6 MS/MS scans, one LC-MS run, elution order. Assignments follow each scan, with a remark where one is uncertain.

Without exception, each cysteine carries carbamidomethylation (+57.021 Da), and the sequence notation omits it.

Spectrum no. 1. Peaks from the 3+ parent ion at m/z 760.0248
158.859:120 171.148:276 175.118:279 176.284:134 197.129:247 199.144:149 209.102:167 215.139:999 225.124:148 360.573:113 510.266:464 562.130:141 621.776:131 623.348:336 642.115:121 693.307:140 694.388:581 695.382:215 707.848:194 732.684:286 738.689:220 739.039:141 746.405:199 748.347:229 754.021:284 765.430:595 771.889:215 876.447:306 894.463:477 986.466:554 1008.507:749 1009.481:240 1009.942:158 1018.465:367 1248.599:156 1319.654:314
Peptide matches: no peptide assigned

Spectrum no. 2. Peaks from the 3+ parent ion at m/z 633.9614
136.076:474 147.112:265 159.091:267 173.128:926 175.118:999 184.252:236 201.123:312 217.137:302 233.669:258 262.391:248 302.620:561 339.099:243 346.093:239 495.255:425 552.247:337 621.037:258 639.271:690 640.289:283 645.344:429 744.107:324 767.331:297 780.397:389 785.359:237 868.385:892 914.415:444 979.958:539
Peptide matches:
  LSSHWSSFVTQSDFDR with an M+1 precursor	0.90
Molecular formula: C84H119N23O28 | Intensity explained: 50% | Bonds covered: 7 of 15 | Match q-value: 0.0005 | Taxon: Aspergillus brasiliensis
Marked peaks:
m/z 175.118: y1
m/z 552.247: y4
m/z 639.271: y5
m/z 767.331: y6
m/z 868.385: y7
m/z 201.123: b2
m/z 785.359: b7
m/z 914.415: b8-18
m/z 173.128: a2
m/z 159.091: imm(W)

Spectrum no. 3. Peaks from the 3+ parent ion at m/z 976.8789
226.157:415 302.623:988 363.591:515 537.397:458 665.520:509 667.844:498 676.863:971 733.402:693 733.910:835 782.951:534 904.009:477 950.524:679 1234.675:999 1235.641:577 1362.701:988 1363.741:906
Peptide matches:
  GLKESGARPGQTVAIVGAGGGLGSLALQYAK with an M+2 precursor	0.60
Marked peaks:
m/z 950.524: y9
m/z 1234.675: y13
m/z 676.863: b14^2
m/z 733.402: b15^2
m/z 782.951: b16^2
m/z 904.009: b20^2
m/z 733.910: b15^2+i

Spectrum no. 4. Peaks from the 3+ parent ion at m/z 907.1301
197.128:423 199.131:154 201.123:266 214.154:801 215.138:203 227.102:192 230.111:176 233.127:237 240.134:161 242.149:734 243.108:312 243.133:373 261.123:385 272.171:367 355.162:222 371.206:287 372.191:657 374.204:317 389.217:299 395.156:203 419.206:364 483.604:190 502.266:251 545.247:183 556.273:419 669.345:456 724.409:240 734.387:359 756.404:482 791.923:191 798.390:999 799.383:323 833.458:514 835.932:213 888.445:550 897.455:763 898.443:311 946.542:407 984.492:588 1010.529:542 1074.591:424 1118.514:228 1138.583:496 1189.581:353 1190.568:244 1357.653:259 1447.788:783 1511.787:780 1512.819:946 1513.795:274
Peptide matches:
  QLFANQEFASAPYLQLVELHM[+15.9949]PR with an M+1 precursor	0.98
Molecular formula: C124H188N32O35S | Intensity explained: 58% | Bonds covered: 10 of 22 | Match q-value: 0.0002 | Taxon: Aspergillus brasiliensis
Marked peaks:
m/z 272.171: y2
m/z 419.206: y3
m/z 669.345: y5
m/z 798.390: y6
m/z 897.455: y7
m/z 1010.529: y8
m/z 1511.787: y12
m/z 756.404: y12^2
m/z 791.923: y13^2
m/z 242.149: b2
m/z 389.217: b3
m/z 734.387: y6-64
m/z 833.458: y7-64
m/z 946.542: y8-64
m/z 371.206: b3-18
m/z 372.191: b3-17
m/z 1118.514: b10-18
m/z 214.154: a2
m/z 215.138: int. EL-28
m/z 230.111: int. ASA
m/z 233.127: int. PY-28
m/z 243.108: int. NQ
m/z 243.133: int. EL
m/z 261.123: int. PY
m/z 374.204: int. PYL
m/z 502.266: int. PYLQ

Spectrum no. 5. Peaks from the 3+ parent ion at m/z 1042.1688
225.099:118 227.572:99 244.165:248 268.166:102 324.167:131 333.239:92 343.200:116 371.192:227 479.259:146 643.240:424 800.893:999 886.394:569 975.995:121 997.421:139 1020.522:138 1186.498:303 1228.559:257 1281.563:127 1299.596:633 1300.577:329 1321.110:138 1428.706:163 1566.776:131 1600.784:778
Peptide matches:
  SHVLGFDEADDIPAVQTVTIQPEDWDPK with an M+2 precursor	0.80
  SHVLGFDEADDIPAVQ[+0.9840]TVTIQPEDWDPK with an M+1 precursor	0.10
Taxon: Aspergillus brasiliensis
Marked peaks for the leading candidate:
m/z 244.165: y2
m/z 886.394: y7
m/z 1428.706: y12
m/z 225.099: b2
m/z 324.167: b3
m/z 1186.498: b11
m/z 1299.596: b12
m/z 997.421: y8-17
m/z 1281.563: b12-18
m/z 268.166: int. PAV
m/z 343.200: int. TIQ
m/z 643.240: int. PEDWD

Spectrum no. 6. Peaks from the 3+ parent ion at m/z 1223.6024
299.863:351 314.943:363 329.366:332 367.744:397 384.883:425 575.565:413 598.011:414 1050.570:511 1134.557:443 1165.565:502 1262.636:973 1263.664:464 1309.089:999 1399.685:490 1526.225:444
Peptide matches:
  VFLTGVTGYIGGDTFYDVYQAHPDWQYSVLVR with an M+2 precursor	0.30
  VFLTGVTGYIGGDTFYDVYQ[+0.9840]AHPDWQYSVLVR with an M+1 precursor	0.30
Marked peaks for the leading candidate:
m/z 1050.570: y8
m/z 1262.636: y10
m/z 1399.685: y11
m/z 1134.557: y18-18^2

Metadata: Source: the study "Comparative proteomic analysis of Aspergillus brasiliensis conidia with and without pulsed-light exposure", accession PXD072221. The sample was prepared from Aspergillus brasiliensis CBS 101740. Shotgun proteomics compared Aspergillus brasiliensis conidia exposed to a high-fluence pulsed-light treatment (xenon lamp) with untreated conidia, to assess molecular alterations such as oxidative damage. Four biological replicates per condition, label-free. Experimental condition: strain: CBS 101740; material: conidia; treatment: pulsed light; dose: 1.24 J/cm2. The peptides result from digestion with trypsin. Instrument of acquisition: Q Exactive HF.